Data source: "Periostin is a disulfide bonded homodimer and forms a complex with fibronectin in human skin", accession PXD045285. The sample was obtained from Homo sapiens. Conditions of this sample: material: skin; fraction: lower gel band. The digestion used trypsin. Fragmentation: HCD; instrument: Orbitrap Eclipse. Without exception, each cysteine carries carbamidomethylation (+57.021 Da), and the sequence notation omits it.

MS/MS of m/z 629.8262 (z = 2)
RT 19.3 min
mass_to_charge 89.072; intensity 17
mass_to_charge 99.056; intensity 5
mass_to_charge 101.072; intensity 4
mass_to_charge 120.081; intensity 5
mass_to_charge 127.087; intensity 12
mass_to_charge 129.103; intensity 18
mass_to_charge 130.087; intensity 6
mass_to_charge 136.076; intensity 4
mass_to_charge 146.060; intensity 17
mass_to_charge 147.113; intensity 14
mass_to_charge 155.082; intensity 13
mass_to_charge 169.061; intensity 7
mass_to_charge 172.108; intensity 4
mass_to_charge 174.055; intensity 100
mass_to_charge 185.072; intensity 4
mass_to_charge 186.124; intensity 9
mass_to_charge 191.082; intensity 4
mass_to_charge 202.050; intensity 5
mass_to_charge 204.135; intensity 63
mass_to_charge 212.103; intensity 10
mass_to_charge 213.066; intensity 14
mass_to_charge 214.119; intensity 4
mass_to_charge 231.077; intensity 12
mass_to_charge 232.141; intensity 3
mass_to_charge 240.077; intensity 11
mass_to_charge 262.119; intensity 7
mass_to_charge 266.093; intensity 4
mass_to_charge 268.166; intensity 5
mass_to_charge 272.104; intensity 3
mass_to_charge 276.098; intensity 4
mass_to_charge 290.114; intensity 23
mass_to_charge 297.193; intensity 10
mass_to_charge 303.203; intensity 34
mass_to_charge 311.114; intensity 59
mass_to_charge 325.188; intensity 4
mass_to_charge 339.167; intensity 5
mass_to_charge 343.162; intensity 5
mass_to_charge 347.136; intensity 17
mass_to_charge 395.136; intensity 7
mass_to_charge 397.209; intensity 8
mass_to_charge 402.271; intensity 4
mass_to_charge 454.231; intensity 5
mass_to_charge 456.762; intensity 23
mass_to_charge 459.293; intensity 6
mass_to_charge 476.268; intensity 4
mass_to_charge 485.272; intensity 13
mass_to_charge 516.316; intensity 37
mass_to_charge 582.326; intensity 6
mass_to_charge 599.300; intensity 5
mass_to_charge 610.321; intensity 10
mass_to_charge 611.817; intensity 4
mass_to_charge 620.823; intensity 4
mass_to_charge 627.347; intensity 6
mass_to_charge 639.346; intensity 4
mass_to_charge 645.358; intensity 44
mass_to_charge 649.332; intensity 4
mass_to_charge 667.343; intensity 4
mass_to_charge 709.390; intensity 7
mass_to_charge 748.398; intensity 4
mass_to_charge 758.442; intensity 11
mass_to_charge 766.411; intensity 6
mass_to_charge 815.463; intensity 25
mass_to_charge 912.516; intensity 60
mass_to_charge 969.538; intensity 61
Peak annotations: internal GP-CO = 127.087, y1-H2O = 129.103, y1-NH3 = 130.087, y1 = 147.113, internal GP = 155.082, y2-H2O = 186.124, y2 = 204.135, internal GPG = 212.103, internal GGV = 214.119, a2 = 262.119, internal PGL = 268.166, b2-H2O = 272.104, internal W[Dioxidation]G = 276.098, b2 = 290.114, y3 = 303.203, internal GPGL = 325.188, internal EGGV = 343.162, b3 = 347.136, internal PGLE = 397.209, y4 = 402.271, internal PGLEG = 454.231, y10 2+ = 456.762, y5 = 459.293, y11-H2O 2+ = 476.268, y11 2+ = 485.272, y6 = 516.316, precursor-H2O 2+ = 620.823, y7-H2O = 627.347, y7 = 645.358, y8 = 758.442, y9 = 815.463, y10 = 912.516, y11 = 969.538
Interpretation: AW[Dioxidation]GPGLEGGVVGK - strong
Formula: C56H87N15O18
Error: +2.0 ppm
Explained intensity: 61%
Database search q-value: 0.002
Protein match: Filamin-A (FLNA, P21333)
Residues the ladder does not order: A1-W2